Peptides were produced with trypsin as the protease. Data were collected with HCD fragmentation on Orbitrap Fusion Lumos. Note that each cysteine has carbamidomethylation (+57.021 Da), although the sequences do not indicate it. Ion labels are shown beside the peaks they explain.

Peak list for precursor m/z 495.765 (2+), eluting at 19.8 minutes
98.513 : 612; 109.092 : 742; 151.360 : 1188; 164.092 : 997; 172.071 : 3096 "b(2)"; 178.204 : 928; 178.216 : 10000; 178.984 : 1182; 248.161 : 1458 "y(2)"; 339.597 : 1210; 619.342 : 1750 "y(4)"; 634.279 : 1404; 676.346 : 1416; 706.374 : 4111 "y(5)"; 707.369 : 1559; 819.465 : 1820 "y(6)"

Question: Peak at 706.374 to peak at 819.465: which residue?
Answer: Gap 113.091: leucine or isoleucine (L/I), residue mass 113.084.

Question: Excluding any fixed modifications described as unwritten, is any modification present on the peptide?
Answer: Yes, it bears a diglycine remnant of ubiquitin on K5.

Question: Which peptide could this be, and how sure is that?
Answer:
  GNLSK[GG]ETK: 98%

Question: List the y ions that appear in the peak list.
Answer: y2, y4, y5 and y6.

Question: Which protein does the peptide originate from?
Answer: DNA mismatch repair protein Msh6 (MSH6, P52701), residues 599 to 606.

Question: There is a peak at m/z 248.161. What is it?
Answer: The peak at m/z 248.161 is assigned to y(2), which represents the last 2 residues (TK), charge 1+.